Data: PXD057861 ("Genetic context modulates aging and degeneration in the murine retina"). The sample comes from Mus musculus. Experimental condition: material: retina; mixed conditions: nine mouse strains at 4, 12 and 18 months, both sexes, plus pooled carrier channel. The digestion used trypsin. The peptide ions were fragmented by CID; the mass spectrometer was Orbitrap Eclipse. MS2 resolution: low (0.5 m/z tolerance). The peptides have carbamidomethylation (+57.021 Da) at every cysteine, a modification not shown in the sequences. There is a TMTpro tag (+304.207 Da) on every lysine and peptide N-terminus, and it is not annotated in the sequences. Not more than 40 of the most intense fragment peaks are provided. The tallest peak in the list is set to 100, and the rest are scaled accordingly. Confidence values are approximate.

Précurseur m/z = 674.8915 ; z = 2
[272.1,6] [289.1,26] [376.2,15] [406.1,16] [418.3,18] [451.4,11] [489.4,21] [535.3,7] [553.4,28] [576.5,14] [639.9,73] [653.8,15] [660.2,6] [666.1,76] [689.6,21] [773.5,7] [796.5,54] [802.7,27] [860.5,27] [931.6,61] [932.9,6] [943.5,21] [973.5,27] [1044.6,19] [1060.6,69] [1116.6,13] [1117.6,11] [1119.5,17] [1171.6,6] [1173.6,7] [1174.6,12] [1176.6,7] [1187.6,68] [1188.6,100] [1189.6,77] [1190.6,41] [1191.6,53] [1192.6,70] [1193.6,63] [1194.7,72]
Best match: ALSLLEENR
Match confidence: 99%
PTMs: only the fixed ones | Formula: C52[13C]7H102N14[15N]2O19 | Calculated mass: 1347.7683 Da | Mass error: +0.1 ppm | Bonds covered: 8 of 8 | Protein: Retinal-specific phospholipid-transporting ATPase ABCA4 (Abca4, O35600) | Residues: 538-546 | Residues the ladder does not order: none
Fragment matches: 289.1 [y2+] | 418.3 [y3+] | 660.2 [y5+] | 773.5 [y6+] | 860.5 [y7+] | 973.5 [y8+] | 376.2 [b1+] | 489.4 [b2+] | 576.5 [b3+] | 689.6 [b4+] | 802.7 [b5+] | 931.6 [b6+] | 1060.6 [b7+] | 1174.6 [b8+] | 272.1 [y2-NH3+] | 666.1 [prec-H2O++]